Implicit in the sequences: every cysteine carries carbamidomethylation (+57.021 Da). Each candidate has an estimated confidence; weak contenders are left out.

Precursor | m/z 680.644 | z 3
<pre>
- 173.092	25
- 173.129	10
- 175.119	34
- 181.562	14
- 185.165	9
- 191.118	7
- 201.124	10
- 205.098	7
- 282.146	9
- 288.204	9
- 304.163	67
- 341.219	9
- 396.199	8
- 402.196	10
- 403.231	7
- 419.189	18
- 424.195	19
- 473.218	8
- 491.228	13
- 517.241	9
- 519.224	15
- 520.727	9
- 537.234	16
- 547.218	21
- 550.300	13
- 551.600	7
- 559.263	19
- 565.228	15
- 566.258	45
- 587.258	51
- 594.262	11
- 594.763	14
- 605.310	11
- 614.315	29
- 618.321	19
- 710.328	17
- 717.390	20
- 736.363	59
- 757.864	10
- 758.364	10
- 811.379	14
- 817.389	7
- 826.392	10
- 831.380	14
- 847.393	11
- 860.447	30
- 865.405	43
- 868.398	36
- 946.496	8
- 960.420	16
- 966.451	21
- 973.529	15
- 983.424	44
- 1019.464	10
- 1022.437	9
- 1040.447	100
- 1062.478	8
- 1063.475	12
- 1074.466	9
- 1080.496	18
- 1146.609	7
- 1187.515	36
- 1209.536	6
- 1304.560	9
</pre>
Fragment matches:
y_1 175.119
y_2 304.163
y_3 419.189
y_4 566.258
y_5 736.363
y_6 865.405
y_7 966.451
y_8 1080.496
y_9 1209.536
b_4 424.195
b_5 587.258
b_7 831.380
b_8 960.420
b_9 1074.466
b_11 1304.560
y_6-H2O 847.393
y_8-H2O 1062.478
y_8-NH3 1063.475
y_13-H2O(2+) 868.398
a_4 396.199
a_5 559.263
internal YPFE 537.234
Peptide call: ASQHYPFENTEK[Acetyl]FDER
How sure: 99%
Mods: acetylation on K12 | Chemical formula: C90H126N24O31 | Cleavages seen: 11 of 15 | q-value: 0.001 | Protein: Isoleucine--tRNA ligase, cytoplasmic (ILS1, P09436) | Order not fixed by the main ion series: A1-H4, P6-F7

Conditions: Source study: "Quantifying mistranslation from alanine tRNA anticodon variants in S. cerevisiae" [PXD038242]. The material is from Saccharomyces cerevisiae. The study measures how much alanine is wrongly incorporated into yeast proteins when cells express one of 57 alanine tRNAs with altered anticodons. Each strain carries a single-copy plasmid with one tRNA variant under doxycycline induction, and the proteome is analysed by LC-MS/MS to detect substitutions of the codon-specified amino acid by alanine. The sample: material: cells; medium: medium lacking leucine and uracil. Cleavage enzyme: trypsin. Run on Orbitrap Eclipse, fragmented with HCD.